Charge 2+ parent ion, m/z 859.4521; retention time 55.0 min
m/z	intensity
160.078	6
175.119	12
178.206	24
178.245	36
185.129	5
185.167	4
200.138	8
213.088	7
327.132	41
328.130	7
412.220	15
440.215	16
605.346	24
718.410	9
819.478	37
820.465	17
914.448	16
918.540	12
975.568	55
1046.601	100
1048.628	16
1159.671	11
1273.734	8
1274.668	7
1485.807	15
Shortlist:
1. MTPDNIAGVTLPVFSR [0.99]
Molecular formula: C76H124N20O23S
Monoisotopic mass: 1716.8869 Da
Explained intensity: 69%
Backbone bonds with an ion: 10 of 15
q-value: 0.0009
Protein match: Uncharacterized protein (I4F81_005278, A0ACC3BXE7)
Protein positions: 99-114
Order taken from the database: M1-T2, P3-D4, P12-S15
Fragment annotation:
y1	175.119
internal IA	185.129
internal PD	213.088
internal PDN	327.132
internal PDNI	440.215
y5	605.346
y6	718.410
y7	819.478
y8	918.540
y9	975.568
y10	1046.601
y11	1159.671
y12	1273.734
y14	1485.807

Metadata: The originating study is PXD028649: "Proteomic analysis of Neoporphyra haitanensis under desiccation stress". Sample: Pyropia haitanensis. Experimental condition: material: thalli; treatment: hydrated (control). The digestion used trypsin. MS instrument: Orbitrap Fusion Lumos | fragmentation: HCD.